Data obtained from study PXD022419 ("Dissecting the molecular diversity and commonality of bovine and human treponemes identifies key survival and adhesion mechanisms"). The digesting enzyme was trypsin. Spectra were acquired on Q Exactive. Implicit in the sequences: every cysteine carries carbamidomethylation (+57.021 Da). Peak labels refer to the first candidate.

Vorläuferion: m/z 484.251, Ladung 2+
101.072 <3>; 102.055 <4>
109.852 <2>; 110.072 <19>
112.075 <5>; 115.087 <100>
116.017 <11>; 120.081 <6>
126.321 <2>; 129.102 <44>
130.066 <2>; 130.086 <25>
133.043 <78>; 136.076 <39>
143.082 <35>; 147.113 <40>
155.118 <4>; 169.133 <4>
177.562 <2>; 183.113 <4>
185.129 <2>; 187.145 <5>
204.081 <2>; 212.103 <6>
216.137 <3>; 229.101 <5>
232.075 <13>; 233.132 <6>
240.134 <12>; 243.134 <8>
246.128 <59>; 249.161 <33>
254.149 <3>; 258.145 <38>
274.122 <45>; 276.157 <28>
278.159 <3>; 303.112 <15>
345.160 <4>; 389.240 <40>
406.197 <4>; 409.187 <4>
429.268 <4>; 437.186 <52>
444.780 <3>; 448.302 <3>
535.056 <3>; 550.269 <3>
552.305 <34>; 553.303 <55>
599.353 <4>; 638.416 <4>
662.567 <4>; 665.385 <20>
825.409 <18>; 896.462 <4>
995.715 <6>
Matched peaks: 147.113 = y1 +K, 276.157 = y2 +E, 389.240 = y3 +L, 552.305 = y4 +Y, 665.385 = y5 +L, 825.409 = y6 +C, 896.462 = y7 +A, 143.082 = b2 +AA, 303.112 = b3 +C, 129.102 = y1-H2O, 130.086 = y1-NH3, 258.145 = y2-H2O, 115.087 = a2, 204.081 = int AC-CO, 232.075 = int AC, 243.134 = int LE, 246.128 = int CL-CO, 274.122 = int CL, 345.160 = int ACL, 406.197 = int YLE, 437.186 = int CLY, 550.269 = int CLYL, 102.055 = immonium E, 133.043 = immonium C(cam), 136.076 = immonium Y
Candidates, best first:
  AACLYLEK (prob. 0.99)
Modifications: only the fixed ones | Calculated mass: 966.4845 Da | Matched intensity: 76% | Backbone bonds with an ion: 7 of 7 | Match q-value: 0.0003 | Precursor neutral mass: 966.487 Da